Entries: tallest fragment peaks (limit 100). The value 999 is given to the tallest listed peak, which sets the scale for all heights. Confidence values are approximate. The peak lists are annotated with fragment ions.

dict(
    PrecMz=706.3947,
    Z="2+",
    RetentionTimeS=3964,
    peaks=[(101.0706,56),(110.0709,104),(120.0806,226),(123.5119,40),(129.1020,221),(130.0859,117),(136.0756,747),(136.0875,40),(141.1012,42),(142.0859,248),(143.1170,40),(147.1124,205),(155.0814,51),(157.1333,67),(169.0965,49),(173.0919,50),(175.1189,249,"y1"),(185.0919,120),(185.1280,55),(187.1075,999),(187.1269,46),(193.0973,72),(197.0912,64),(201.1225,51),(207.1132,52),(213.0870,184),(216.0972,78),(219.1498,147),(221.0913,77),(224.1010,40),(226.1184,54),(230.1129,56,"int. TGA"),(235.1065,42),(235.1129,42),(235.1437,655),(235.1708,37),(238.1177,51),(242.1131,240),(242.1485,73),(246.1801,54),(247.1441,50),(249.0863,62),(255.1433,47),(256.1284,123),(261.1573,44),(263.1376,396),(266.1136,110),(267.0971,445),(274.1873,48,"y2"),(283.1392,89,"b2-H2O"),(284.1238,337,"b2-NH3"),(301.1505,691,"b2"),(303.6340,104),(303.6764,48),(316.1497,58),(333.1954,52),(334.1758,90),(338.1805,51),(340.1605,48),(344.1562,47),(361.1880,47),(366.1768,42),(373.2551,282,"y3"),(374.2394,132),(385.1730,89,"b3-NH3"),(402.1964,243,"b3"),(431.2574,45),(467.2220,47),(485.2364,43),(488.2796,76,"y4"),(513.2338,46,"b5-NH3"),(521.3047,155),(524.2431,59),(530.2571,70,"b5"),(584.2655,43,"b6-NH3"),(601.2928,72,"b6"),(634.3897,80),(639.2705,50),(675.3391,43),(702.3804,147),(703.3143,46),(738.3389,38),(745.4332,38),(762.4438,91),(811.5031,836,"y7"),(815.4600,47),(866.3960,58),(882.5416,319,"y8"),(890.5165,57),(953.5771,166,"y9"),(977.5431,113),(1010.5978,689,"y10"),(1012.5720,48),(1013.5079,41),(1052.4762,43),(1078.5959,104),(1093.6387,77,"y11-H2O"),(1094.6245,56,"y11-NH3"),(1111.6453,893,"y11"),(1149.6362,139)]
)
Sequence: NK[Carboxymethyl]TGAAPIIDVVR (75%)
Observed mass: 1410.775 Da

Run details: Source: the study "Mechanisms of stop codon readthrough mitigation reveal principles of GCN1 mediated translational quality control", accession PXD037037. The study covers Caenorhabditis elegans and Homo sapiens. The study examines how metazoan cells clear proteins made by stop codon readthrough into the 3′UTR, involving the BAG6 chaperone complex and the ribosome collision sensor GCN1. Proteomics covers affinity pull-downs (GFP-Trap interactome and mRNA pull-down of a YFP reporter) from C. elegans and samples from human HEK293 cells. Protein cleavage by trypsin. How were the spectra acquired? On Q Exactive HF, using HCD.